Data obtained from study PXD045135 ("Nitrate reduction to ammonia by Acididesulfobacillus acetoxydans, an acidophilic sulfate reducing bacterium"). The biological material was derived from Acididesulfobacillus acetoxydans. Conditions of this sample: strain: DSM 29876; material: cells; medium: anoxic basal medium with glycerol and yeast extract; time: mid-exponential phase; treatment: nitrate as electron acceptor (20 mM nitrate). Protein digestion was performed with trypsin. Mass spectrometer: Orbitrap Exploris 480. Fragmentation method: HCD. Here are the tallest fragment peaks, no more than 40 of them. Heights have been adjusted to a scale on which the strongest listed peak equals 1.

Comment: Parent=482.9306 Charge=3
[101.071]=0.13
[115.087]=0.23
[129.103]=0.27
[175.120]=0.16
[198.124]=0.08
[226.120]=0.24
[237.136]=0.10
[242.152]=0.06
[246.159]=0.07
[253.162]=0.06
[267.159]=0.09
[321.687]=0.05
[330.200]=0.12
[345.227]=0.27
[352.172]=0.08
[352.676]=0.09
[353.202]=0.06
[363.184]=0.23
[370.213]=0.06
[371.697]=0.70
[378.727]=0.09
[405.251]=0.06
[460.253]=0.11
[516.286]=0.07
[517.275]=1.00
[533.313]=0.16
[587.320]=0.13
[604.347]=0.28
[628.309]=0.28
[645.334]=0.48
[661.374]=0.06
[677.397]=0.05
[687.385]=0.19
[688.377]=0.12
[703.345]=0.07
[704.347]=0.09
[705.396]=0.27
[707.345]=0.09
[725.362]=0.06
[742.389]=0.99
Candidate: KYLQATPQGDVAR
Posterior probability: 99%
Mods: none
Formula: C63H103N19O20
Monoisotopic mass: 1445.7627 Da
Bonds covered: 10 of 12
Organism: Acididesulfobacillus acetoxydans
Neutral mass: 1445.770 Da
Marked peaks: imm(Q) (101.07); y(1) (175.12); internal PQ-CO (198.12); internal PQ (226.12); internal LQ (242.15); y(2) (246.16); b(4)²⁺ (267.16); y(3) (345.23); b(6)²⁺ (353.20); y(7)-NH3²⁺ (363.18); y(7)²⁺ (371.70); b(3) (405.25); y(4) (460.25); b(4)-NH3 (516.29); y(5) (517.28); b(4) (533.31); b(5)-NH3 (587.32); b(5) (604.35); y(6)-NH3 (628.31); y(6) (645.33); a(6) (677.40); b(6)-H2O (687.39); b(6) (705.40); y(7)-NH3 (725.36); y(7) (742.39)